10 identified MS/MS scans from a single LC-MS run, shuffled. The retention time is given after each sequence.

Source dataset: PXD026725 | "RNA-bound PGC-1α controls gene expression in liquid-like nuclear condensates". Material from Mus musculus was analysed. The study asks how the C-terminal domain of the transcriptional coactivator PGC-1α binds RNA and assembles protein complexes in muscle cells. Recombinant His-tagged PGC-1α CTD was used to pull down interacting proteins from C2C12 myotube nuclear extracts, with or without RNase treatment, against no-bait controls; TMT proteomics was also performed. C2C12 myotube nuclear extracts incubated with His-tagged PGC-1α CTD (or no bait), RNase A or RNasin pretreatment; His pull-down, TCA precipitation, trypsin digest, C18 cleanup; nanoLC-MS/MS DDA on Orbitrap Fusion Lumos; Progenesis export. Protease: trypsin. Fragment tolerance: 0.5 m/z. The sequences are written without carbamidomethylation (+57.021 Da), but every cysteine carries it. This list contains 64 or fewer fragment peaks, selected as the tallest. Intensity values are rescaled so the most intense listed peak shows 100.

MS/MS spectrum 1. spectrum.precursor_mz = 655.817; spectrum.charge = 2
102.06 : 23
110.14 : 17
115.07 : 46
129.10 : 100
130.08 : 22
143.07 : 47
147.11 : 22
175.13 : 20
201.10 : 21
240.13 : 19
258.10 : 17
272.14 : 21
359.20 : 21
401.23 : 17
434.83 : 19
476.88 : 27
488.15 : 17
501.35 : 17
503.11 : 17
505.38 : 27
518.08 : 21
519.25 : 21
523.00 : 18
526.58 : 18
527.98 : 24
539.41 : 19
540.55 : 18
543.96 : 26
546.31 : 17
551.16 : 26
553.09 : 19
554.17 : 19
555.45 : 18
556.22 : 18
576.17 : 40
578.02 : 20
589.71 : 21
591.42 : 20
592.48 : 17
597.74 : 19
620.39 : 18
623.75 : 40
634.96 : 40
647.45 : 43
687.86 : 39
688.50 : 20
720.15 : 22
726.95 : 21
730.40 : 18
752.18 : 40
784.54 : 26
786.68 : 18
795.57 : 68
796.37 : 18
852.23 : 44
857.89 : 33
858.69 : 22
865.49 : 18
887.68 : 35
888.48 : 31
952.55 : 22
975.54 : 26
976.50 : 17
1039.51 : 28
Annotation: 147.11 y_1 +K | 505.38 y_4 +TEK | 576.17 y_5 +A | 647.45 y_6 +A | 865.49 y_8 +AM[Oxidation] | 952.55 y_9 +S | 476.88 y_9++ | 1039.51 y_10 +S | 620.39 y_12++ +AE | 143.07 b_2 +AA | 272.14 b_3 +E | 359.20 b_4 +S | 129.10 y_1-H2O | 258.10 y_2-NH3 | 115.07 a_2
Peptide: AAESSAM[Oxidation]AATEKK, 99%
Retention time: 15.9 min

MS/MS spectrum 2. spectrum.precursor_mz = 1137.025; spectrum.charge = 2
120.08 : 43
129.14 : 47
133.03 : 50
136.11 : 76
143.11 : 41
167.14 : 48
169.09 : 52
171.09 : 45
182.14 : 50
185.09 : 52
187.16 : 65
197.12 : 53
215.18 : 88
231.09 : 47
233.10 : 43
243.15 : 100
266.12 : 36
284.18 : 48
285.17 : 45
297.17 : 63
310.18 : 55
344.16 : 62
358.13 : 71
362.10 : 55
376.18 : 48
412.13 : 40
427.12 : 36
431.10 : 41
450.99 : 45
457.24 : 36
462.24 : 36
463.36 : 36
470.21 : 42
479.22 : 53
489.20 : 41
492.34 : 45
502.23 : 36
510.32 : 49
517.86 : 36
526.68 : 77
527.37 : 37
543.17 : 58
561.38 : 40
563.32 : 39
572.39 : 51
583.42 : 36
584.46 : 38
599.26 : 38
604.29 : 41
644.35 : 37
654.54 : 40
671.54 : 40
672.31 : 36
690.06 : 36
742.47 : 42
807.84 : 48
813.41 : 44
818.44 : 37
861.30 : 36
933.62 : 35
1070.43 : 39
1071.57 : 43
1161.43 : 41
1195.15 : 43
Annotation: 182.14 y_1 +Y | 297.17 y_2 +D | 412.13 y_3 +D | 543.17 y_4 +M | 171.09 b_2 +AV | 527.37 b_5 +NNK | 584.46 b_6 +G | 671.54 b_7 +S | 742.47 b_8 +A | 813.41 b_9 +A | 1161.43 b_12 +STC | 510.32 b_5-NH3 | 143.11 a_2 | 136.11 immonium Y
Peptide: AVNNKGSAASTCILTIEMDDY, 99%
Retention time: 62.0 min

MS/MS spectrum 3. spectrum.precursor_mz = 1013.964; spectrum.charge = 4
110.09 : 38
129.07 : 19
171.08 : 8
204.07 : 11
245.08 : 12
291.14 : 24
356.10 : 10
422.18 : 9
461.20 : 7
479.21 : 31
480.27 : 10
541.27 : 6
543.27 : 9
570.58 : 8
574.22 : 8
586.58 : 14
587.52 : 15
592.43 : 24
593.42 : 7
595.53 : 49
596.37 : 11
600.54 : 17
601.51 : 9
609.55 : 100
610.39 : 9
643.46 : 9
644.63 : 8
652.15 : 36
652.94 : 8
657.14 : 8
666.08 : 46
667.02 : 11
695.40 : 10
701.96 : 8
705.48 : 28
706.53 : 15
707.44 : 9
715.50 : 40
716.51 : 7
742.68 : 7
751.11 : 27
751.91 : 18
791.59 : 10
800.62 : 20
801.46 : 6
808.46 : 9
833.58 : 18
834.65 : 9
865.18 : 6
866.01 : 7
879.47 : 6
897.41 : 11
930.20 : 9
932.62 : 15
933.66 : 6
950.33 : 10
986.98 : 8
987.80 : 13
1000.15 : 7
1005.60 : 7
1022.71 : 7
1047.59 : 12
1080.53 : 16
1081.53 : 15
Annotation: 204.07 y_2 +GK | 291.14 y_3 +S | 422.18 y_4 +M | 479.21 y_5 +G | 592.43 y_6 +L | 705.48 y_7 +L | 833.58 y_8 +K | 932.62 y_9 +V | 1047.59 y_10 +D | 897.41 y_16++ | 1005.60 y_18++ +ES | 695.40 b_7 | 808.46 b_8 +I | 1080.53 b_11 +SGQ | 609.55 b_12++ +H | 666.08 b_13++ +L | 715.50 b_14++ +V | 751.11 b_15++ +A | 800.62 b_16++ +V | 865.18 b_17++ +E | 986.98 b_19++ +ED | 1022.71 b_20++ +A | 129.07 y_1-H2O | 461.20 y_5-H2O | 110.09 immonium H | 480.27 y_5 M+1 | 593.42 y_6 M+1 | 706.53 y_7 M+1 | 834.65 y_8 M+1 | 933.66 y_9 M+1
Peptide: CGSGPVHISGQHLVAVEEDAESEDEDEEDVKLLGMSGK, 99%
Retention time: 57.7 min

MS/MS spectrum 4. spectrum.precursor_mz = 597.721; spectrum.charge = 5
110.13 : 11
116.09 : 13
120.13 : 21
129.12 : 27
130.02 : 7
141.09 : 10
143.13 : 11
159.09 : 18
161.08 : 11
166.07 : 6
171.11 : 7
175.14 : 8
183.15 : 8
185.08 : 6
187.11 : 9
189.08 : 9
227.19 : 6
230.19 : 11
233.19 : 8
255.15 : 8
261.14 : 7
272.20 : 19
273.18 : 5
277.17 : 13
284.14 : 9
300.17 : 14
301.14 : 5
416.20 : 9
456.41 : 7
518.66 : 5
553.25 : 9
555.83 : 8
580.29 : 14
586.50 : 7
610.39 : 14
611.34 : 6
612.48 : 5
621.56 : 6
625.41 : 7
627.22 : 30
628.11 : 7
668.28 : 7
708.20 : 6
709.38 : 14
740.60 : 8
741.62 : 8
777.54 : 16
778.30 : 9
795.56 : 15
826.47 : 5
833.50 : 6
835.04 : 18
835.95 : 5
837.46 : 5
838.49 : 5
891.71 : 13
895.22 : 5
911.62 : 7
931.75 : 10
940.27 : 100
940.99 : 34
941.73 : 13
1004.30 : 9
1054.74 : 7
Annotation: 175.14 y_1 +R | 416.20 y_3 +LQ | 553.25 y_4 +H | 277.17 y_4++ | 610.39 y_5 +G | 709.38 y_6 +V | 837.46 y_7 +Q | 777.54 y_13++ | 835.04 y_14++ +D | 891.71 y_15++ +L | 940.27 y_16++ +P | 627.22 y_16+++ | 1004.30 y_17++ +K | 1054.74 y_18++ +T | 795.56 y_20+++ +FE | 189.08 b_2 +ST | 171.11 b_2-H2O | 284.14 b_3-H2O | 161.08 a_2 | 110.13 immonium H | 120.13 immonium F | 159.09 immonium W | 611.34 y_5 M+1
Peptide: STLWLFETKPLDAFRDQVQVGHLQR, 99%
Retention time: 65.2 min

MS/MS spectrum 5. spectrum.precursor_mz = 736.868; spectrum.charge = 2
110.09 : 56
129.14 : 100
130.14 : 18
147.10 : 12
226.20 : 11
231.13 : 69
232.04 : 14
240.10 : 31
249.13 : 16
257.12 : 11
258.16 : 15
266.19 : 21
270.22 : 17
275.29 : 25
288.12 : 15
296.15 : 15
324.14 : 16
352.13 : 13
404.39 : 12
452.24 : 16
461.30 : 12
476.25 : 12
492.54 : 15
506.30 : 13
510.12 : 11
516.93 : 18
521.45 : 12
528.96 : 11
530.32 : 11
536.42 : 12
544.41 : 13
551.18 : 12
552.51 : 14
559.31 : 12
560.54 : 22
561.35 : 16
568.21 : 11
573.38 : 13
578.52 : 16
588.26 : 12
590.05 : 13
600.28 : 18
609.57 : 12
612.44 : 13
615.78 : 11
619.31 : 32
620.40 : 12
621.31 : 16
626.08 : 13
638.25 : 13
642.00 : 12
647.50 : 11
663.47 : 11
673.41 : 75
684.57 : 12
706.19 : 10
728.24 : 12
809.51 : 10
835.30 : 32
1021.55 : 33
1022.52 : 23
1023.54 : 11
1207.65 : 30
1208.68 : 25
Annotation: 147.10 y_1 +K | 275.29 y_2 +K | 404.39 y_3 +E | 619.31 y_6 +SGA | 835.30 y_8 +TD | 1021.55 y_9 +W | 1207.65 y_10 +W | 266.19 b_2 +KH | 452.24 b_3 +W | 638.25 b_4 +W | 129.14 y_1-H2O | 249.13 b_2-NH3 | 621.31 b_4-NH3 | 110.09 immonium H | 1022.52 y_9 M+1 | 1208.68 y_10 M+1
Peptide: KHWWTDSGAEKK, 99%
Retention time: 24.5 min

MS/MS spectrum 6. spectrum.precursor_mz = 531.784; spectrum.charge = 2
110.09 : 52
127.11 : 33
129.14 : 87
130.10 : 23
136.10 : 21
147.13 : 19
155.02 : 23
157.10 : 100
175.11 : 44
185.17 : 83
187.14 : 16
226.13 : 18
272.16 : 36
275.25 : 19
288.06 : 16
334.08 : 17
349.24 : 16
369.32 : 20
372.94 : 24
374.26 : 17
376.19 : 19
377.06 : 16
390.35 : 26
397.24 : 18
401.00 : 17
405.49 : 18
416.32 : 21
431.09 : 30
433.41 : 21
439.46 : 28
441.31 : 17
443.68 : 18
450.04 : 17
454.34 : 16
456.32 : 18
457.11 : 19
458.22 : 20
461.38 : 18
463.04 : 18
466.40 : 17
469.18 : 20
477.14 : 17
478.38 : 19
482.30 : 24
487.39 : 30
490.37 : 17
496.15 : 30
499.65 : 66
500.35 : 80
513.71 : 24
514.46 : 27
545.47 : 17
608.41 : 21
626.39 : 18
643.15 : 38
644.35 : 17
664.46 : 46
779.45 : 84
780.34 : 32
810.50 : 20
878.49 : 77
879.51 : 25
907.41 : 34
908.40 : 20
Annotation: 147.13 y_1 +K | 275.25 y_2 +K | 376.19 y_3 +T | 664.46 y_6 +GCA | 779.45 y_7 +D | 390.35 y_7++ | 878.49 y_8 +V | 185.17 b_2 +AL | 456.32 b_5 +VDG | 129.14 y_1-H2O | 157.10 a_2 | 780.34 y_7 M+1 | 879.51 y_8 M+1
Peptide: ALVDGCATKK, 99%
Retention time: 20.0 min

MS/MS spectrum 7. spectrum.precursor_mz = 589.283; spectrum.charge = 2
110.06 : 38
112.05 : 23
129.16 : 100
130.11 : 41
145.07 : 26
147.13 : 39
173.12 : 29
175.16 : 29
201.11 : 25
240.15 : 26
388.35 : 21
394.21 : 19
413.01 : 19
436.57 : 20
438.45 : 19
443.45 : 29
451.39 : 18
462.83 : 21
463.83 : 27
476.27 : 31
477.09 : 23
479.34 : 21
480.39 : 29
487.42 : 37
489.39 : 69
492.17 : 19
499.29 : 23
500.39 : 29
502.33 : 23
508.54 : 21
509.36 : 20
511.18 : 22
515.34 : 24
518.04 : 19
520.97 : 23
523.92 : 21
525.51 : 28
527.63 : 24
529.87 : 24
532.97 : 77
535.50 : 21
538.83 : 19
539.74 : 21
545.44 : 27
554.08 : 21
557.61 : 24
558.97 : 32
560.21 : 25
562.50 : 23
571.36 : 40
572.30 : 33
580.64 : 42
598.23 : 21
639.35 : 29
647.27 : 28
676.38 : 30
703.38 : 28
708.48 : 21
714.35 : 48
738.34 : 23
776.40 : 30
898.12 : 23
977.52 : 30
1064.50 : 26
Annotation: 147.13 y_1 +K | 476.27 y_4 +NSQ | 639.35 y_5 +Y | 776.40 y_6 +H | 977.52 y_9 +GGS | 489.39 y_9++ | 1064.50 y_10 +S | 532.97 y_10++ | 201.11 b_2 +LS | 129.16 y_1-H2O | 240.15 b_3-H2O | 173.12 a_2 | 580.64 p-H2O++ | 110.06 immonium H
Peptide: LSGGSHYNSQK, 99%
Retention time: 14.7 min

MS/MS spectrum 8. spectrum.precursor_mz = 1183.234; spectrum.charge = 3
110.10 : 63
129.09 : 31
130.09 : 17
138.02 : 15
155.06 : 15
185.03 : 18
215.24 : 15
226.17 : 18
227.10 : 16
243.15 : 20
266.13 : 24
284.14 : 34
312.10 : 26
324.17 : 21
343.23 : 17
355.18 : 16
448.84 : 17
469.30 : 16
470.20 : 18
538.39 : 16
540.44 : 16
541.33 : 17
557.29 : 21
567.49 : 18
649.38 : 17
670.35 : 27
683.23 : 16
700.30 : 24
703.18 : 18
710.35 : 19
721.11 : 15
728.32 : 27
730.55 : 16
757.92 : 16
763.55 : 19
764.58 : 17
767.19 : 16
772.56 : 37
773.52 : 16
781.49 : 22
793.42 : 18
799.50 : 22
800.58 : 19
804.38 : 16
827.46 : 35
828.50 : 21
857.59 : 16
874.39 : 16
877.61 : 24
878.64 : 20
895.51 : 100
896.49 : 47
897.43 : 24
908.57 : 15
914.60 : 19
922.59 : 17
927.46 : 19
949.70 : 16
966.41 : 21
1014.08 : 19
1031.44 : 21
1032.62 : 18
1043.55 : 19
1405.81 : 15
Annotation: 284.14 y_2 +HK | 470.20 y_3 +W | 557.29 y_4 +S | 670.35 y_5 +I | 895.51 y_7 +PQ | 567.49 y_9++ +TH | 1405.81 y_12 +SGQ | 243.15 b_2 +IE | 728.32 b_7 | 827.46 b_8 +V | 1043.55 b_10 +SE | 772.56 b_15++ | 966.41 b_18++ +LNC | 129.09 y_1-H2O | 266.13 y_2-H2O | 312.10 b_3-H2O | 710.35 b_7-H2O | 215.24 a_2 | 700.30 a_7 | 110.10 immonium H | 828.50 b_8 M+1 | 896.49 y_7 M+1
Peptide: IESSSSHVSEGQSLDLNCLVSGQTHPQISWHK, 99%
Retention time: 57.8 min

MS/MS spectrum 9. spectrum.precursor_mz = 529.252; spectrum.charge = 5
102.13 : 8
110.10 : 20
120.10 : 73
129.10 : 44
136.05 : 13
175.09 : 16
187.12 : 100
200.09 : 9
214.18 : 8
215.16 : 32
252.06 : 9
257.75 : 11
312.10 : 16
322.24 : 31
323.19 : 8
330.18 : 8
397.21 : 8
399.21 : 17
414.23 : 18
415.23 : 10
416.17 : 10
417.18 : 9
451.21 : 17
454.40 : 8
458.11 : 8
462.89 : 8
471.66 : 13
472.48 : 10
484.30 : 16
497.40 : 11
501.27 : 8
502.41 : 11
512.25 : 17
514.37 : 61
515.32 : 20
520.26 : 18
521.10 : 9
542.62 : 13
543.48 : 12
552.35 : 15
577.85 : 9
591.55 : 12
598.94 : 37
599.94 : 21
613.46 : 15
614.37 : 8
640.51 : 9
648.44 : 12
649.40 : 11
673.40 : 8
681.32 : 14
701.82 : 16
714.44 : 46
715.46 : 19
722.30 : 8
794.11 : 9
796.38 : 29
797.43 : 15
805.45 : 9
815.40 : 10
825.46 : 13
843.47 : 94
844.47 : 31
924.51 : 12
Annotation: 175.09 y_1 +R | 322.24 y_2 +F | 451.21 y_3 +E | 552.35 y_4 +T | 681.32 y_5 +E | 796.38 y_6 +D | 673.40 y_10++ | 701.82 y_11++ +G | 794.11 y_13++ +PS | 414.23 b_4 | 805.45 b_7 +LDY | 397.21 b_4-NH3 | 214.18 a_2 | 924.51 y_7 or b_8-H2O | 110.10 immonium H | 120.10 immonium F | 136.05 immonium Y | 797.43 y_6 M+1
Peptide: KLTALDYHNPSGFNCKDETEFR, 99%
Retention time: 46.1 min

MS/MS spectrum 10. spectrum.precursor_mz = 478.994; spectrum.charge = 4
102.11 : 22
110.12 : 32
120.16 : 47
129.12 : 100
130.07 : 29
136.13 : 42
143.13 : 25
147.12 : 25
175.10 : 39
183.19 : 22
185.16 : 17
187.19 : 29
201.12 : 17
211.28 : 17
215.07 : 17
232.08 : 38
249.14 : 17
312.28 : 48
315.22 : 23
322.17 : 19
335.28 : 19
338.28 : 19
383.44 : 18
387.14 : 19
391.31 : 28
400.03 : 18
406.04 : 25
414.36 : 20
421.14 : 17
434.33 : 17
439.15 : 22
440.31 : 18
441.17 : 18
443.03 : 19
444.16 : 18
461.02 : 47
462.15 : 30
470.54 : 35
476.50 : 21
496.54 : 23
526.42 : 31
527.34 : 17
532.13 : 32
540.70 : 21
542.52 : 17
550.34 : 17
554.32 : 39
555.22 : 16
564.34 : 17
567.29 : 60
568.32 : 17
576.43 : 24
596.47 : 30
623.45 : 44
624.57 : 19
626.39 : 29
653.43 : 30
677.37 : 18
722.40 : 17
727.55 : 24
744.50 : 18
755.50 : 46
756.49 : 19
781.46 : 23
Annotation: 175.10 y_1 +R | 312.28 y_2 +H | 554.32 y_4 +LE | 653.43 y_5 +V | 781.46 y_6 +K | 476.50 y_8++ +AV | 576.43 y_10++ +AE | 677.37 y_12++ +SD | 232.08 b_2 +AC | 110.12 immonium H | 555.22 y_4 M+1
Peptide: ACVAGTSDAEAVKVLEHR, 99%
Retention time: 44.7 min